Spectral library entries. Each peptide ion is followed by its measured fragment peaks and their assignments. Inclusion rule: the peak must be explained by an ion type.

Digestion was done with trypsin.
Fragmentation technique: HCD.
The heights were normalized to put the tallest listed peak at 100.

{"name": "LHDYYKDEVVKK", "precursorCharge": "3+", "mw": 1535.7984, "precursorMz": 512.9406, "MZ": [110.072, 129.102, 130.086, 136.076, 147.113, 217.082, 223.155, 228.170, 245.077, 251.104, 251.150, 253.093, 257.197, 275.208, 279.097, 292.165, 344.145, 359.211, 366.176, 374.276, 416.155, 443.214, 468.215, 472.240, 473.345, 475.245, 504.787, 506.937, 507.270, 529.240, 579.220, 586.321, 602.385, 635.317, 643.834, 664.312, 692.304, 699.403, 712.366, 717.414, 845.516], "RelativeIntensity": [34, 100, 20, 18, 23, 3, 10, 8, 8, 8, 32, 13, 4, 12, 4, 3, 9, 2, 12, 5, 7, 2, 4, 2, 3, 21, 2, 7, 10, 6, 5, 4, 5, 3, 17, 3, 6, 2, 8, 11, 4], "ann": ["H immonium", "y1-H2O", "y1-NH3", "Y immonium", "y1", "int. DE-CO", "a2", "int. VK", "int. DE", "int. DY-CO", "b2", "int. HD", "y2-H2O", "y2", "int. DY", "int. YK", "int. DEV", "y6(2+)", "b3", "y3", "int. HDY", "int. DEVV", "b7(2+)", "int. KDEV", "y4", "y11(3+)", "y8(2+)", "parent-H2O(3+)", "parent-H2O(3+) 13C", "b4", "int. HDYY", "y9(2+)", "y5", "y10-NH3(2+)", "y10(2+)", "a5", "b5", "y6-H2O", "y11(2+)", "y6", "y7"]}
Match confidence: 99%

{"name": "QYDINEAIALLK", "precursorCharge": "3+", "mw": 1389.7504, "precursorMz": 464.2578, "MZ": [101.071, 102.055, 129.102, 130.086, 136.076, 147.113, 157.133, 185.128, 201.123, 226.082, 229.118, 242.186, 244.093, 256.165, 260.196, 264.134, 274.118, 275.102, 279.204, 292.128, 298.212, 315.129, 369.249, 373.280, 389.145, 390.127, 407.156, 444.317, 472.202, 492.243, 502.229, 503.218, 520.241, 557.402, 616.273, 628.439, 634.282, 745.316, 746.301, 757.478, 763.323, 817.337, 834.361], "RelativeIntensity": [7, 70, 29, 27, 12, 53, 35, 61, 15, 7, 4, 9, 14, 17, 59, 10, 4, 15, 7, 12, 35, 5, 9, 30, 32, 18, 35, 100, 4, 6, 15, 10, 20, 79, 14, 37, 16, 9, 17, 11, 16, 9, 6], "ann": ["a1", "E immonium", "y1-H2O", "y1-NH3", "Y immonium", "y1", "int. AI-CO", "int. AI", "int. DI-CO", "int. NE-H2O", "int. DI", "y2-H2O", "int. NE", "int. AIA", "y2", "a2", "b2-H2O", "b2-NH3", "y5(2+)", "b2", "int. IAL", "int. NEA", "int. AIAL", "y3", "b3-H2O", "b3-NH3", "b3", "y4", "int. DINE", "a4", "b4-H2O", "b4-NH3", "b4", "y5", "b5-H2O", "y6", "b5", "b6-H2O", "b6-NH3", "y7", "b6", "b7-NH3", "b7"]}
Match confidence: 99%

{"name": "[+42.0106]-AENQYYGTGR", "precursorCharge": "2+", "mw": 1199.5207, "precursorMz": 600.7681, "MZ": [84.045, 86.060, 87.056, 101.071, 102.055, 112.087, 114.055, 136.075, 141.066, 158.092, 159.076, 175.119, 215.114, 226.082, 232.140, 244.091, 333.187, 357.139, 373.183, 390.209, 485.198, 553.272, 631.233, 648.260, 716.335, 827.364, 844.391, 941.410, 958.435], "RelativeIntensity": [36, 15, 10, 14, 66, 6, 47, 20, 8, 10, 11, 23, 8, 38, 25, 17, 11, 13, 6, 80, 21, 100, 6, 9, 74, 12, 20, 8, 16], "ann": ["E-H2O immonium", "a1", "N immonium", "Q immonium", "E immonium", "R-NH3 immonium", "b1", "Y immonium", "int. GT-H2O", "y1-NH3", "int. GT", "y1", "y2-NH3", "int. EN-H2O", "y2", "int. EN", "y3", "b3", "y4-NH3", "y4", "b4", "y5", "b5-NH3", "b5", "y6", "y7-NH3", "y7", "y8-NH3", "y8"]}
Match confidence: 99%

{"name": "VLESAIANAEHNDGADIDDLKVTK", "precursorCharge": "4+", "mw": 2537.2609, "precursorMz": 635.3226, "MZ": [185.130, 185.165, 186.088, 189.087, 199.071, 201.124, 213.160, 215.139, 217.082, 243.134, 248.160, 270.108, 272.159, 288.119, 342.203, 347.228, 373.208, 401.202, 466.274, 475.326, 500.271, 523.791, 588.407, 618.965, 619.299, 642.644, 680.340, 703.436, 704.016, 733.028, 764.369, 776.044, 776.377, 813.735, 818.463, 870.924, 919.442, 927.944, 931.542, 954.954, 963.463, 963.964, 1020.010, 1046.575, 1055.527, 1099.038, 1174.629, 1403.703], "RelativeIntensity": [7, 100, 7, 5, 12, 5, 60, 13, 6, 13, 12, 17, 8, 13, 10, 13, 5, 6, 7, 11, 5, 5, 12, 5, 7, 14, 16, 12, 6, 22, 5, 20, 32, 9, 29, 12, 5, 23, 11, 10, 48, 66, 13, 12, 5, 9, 8, 7], "ann": ["int. AI", "a2", "int. AN", "int. ES-CO", "int. ES-H2O", "int. VT", "b2", "int. LE-CO", "int. ES", "int. LE", "y2", "int. ESA-H2O", "int. SAI", "int. ESA", "b3", "y3", "y10(3+)", "int. LESA", "y8(2+)", "y4", "b5", "y9(2+)", "y5", "y17(3+)", "y17(3+) 13C", "y18(3+)", "y19(3+)", "y6", "y20(3+)", "y21(3+)", "b22(3+)", "y22(3+)", "y22(3+) 13C", "y23(3+)", "y7", "y16(2+)", "y17-NH3(2+)", "y17(2+)", "y8", "y18-NH3(2+)", "y18(2+)", "y18(2+) 13C", "y19(2+)", "y9", "y20(2+)", "y21(2+)", "y11", "y13"]}
Match confidence: 99%